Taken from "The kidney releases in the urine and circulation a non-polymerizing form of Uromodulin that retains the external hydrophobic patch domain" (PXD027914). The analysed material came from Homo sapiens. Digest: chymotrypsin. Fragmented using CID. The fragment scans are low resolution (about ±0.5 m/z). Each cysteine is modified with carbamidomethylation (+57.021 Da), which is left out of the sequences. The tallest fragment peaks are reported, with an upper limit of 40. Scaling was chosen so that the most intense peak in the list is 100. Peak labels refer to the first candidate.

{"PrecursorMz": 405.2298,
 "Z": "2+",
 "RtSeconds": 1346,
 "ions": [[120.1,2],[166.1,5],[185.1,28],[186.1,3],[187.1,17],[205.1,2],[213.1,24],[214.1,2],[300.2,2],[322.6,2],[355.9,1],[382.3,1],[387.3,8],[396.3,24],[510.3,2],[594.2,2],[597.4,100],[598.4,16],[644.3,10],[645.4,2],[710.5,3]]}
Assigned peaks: 597.4 is y(5); 185.1 is a(2); 396.3 is prec-H2O(2+); 213.1 is b(2); 598.4 is y(5) isotope; 644.3 is b(6); 166.1 is y(1); 710.5 is y(6); 645.4 is b(6) isotope; 120.1 is imm F; 300.2 is b(3)
Candidates, best first:
- VISRSTF (secure)
PTMs: none
Calculated monoisotopic mass: 808.4443 Da
Mass error: +0.9 ppm
Backbone bonds with an ion: 4 of 6
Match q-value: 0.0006
From protein: Lysosomal alpha-glucosidase (GAA, P10253)
Position in protein: 597-603
Taxon: Homo sapiens
Order taken from the database: R4-T6